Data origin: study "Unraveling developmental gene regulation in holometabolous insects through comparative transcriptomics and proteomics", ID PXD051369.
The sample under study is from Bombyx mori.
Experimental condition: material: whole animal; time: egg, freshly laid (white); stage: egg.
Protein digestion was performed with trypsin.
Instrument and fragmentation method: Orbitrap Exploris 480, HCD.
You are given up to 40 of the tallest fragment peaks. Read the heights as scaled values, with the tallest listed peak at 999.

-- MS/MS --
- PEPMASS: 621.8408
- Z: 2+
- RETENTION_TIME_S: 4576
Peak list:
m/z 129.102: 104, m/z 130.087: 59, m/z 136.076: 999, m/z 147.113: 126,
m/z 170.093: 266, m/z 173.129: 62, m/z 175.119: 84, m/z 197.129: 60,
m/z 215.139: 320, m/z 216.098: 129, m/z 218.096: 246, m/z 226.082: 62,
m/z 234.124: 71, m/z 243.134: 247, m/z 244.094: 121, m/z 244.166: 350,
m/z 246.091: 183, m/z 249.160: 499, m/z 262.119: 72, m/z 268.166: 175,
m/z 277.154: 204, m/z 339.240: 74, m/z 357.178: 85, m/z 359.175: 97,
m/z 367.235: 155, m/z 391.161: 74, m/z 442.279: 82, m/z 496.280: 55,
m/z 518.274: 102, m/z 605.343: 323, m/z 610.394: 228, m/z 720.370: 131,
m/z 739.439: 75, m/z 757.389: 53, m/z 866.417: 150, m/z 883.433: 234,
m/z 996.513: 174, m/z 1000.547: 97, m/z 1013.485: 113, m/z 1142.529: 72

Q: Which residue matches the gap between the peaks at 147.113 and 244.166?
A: With a residue mass of 97.053, proline (P) matches the gap of 97.053.

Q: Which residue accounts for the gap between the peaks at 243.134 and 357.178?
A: The gap equals 114.044 and corresponds to asparagine (N), which has a residue mass of 114.043.

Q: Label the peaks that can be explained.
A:
y2: 244.166
a2: 215.139
b2: 243.134
y6: 610.394
PVA internal: 268.166
PVAV internal: 367.235
y1: 147.113
y1-H2O: 129.102
y9: 1000.547
b3: 357.178
y7: 739.439
ENF internal: 391.161
y1-NH3: 130.087

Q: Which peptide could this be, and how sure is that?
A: IENFEPVAVPK, probability 99%
Apparently also in the isolation window: NMLYDYPAVR (2+, m/z 621.30): y1 175.119, b2 246.091, b3 359.175, y4 442.279, y5 605.343, y6 720.370, y7 883.433, y8 996.513